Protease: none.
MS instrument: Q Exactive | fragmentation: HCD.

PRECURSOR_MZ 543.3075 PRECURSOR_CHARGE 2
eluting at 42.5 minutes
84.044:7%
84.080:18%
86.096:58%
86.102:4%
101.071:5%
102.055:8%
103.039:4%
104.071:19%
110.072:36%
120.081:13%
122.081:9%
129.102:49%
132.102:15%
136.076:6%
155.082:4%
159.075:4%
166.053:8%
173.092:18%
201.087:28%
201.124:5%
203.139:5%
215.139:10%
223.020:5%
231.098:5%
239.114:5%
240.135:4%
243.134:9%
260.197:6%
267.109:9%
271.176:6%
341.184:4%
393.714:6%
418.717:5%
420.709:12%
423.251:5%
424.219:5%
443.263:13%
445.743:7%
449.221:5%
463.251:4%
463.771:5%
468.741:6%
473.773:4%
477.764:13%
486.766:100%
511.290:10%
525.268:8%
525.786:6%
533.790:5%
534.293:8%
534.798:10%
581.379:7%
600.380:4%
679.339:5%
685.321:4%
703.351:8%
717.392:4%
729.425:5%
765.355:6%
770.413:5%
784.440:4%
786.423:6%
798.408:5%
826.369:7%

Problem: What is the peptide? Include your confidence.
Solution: AEREQALRL (prob. 99%)

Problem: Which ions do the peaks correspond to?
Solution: Imm-L/I 86.096, b2 201.087, a2 173.092, y1 132.102, y7++ 443.263, b8++ 477.764, parent-NH3++ 534.798, Imm-E 102.055, parent-H2O++ 534.293, Imm-E-H2O 84.044, y2-NH3 271.176, Imm-Q 101.071, b7 798.408, y6 729.425, a7 770.413, b6 685.321, y5 600.380

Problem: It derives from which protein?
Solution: Coiled-coil domain-containing protein 22 (CCDC22, O60826), residues 377 to 385.

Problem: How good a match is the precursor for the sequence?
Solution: Using the theoretical m/z of 543.3067, one obtains an error of +1.4 ppm.

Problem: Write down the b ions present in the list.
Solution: b2, b6, b7 and b8.

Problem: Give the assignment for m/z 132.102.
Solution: m/z: 132.102 | Ion: y1 | Description: the last residue (L), charge 1+